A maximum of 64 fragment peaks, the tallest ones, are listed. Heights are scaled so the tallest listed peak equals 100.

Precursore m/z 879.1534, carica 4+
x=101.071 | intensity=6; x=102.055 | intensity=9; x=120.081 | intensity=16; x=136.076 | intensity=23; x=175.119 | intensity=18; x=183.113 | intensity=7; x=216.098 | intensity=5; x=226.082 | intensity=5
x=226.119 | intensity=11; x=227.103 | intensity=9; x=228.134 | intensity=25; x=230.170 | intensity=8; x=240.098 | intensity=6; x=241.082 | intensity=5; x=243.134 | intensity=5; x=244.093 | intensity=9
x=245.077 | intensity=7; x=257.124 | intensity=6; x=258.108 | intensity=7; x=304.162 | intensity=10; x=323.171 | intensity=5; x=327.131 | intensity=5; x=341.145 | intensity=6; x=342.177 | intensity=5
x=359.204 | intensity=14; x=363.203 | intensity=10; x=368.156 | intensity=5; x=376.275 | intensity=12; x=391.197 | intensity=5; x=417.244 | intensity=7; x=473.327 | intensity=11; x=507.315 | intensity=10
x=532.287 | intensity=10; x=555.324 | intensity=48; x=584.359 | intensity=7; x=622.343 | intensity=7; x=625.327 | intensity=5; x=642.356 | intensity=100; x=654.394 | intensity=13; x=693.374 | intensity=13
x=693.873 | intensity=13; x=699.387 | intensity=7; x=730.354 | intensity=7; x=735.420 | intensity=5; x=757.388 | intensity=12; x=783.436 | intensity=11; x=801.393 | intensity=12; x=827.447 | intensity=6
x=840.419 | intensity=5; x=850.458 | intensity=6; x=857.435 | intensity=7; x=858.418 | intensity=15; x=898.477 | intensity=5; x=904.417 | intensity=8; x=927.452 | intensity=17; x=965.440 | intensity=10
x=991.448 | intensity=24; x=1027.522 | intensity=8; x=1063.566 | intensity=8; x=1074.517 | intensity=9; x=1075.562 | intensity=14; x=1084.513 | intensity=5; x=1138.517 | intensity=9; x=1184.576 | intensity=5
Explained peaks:
| m/z | ion |
|---|---|
| 175.119 | y1 |
| 304.162 | y2 |
| 417.244 | y3 |
| 642.356 | y5 |
| 757.388 | y6 |
| 904.417 | y7 |
| 991.448 | y8 |
| 1138.517 | y9 |
| 228.134 | b3 |
| 391.197 | b4 |
| 625.327 | y5-NH3 |
| 840.419 | y7-CH4SO |
| 927.452 | y8-CH4SO |
| 1074.517 | y9-CH4SO |
| 101.071 | a2 |
| 363.203 | a4 |
| 244.093 | internal DGA |
| 257.124 | internal GAQ |
| 341.145 | internal DPQ |
| 584.359 | internal PEK[TMT6plex] |
| 699.387 | internal PEK[TMT6plex]D |
| 827.447 | internal PEK[TMT6plex]DQ |
| 898.477 | internal PEK[TMT6plex]DQA |
| 102.055 | imm E |
| 120.081 | imm F |
| 136.076 | imm Y |
| 230.170 | tag ion |
Proposed sequence: AGVYPEK[TMT6plex]DQAENEDGAQENTFSM[Oxidation]DPQLER
Confidence in the match: strong
Mods: a TMT 6/10/11-plex tag on K7 and oxidation on M23
Molecular formula: C144[13C]4H226N39[15N]O57S
Calculated monoisotopic mass: 3512.5841 Da
Cleavages seen: 10 of 28
Source protein: Dynamin-2 (DNM2, P50570)
Taxon: Homo sapiens
Precursor neutral mass: 3512.584 Da
Order not fixed by the main ion series: A1-V3, P5-T20, P25-Q26

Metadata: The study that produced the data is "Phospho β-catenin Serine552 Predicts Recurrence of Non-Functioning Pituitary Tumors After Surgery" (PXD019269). This sample is of Homo sapiens origin. Experimental condition: material: pituitary tumour tissue; clinical group: non-functioning pituitary tumour; extract: TiO2 phosphopeptide enrichment; tmt channels: non-invasive/non-recurrent (126), invasive (127, 129), recurrent (130); fraction: bRPLC fraction 2. Digested with trypsin. Precursors were fragmented using HCD; instrument: LTQ Orbitrap.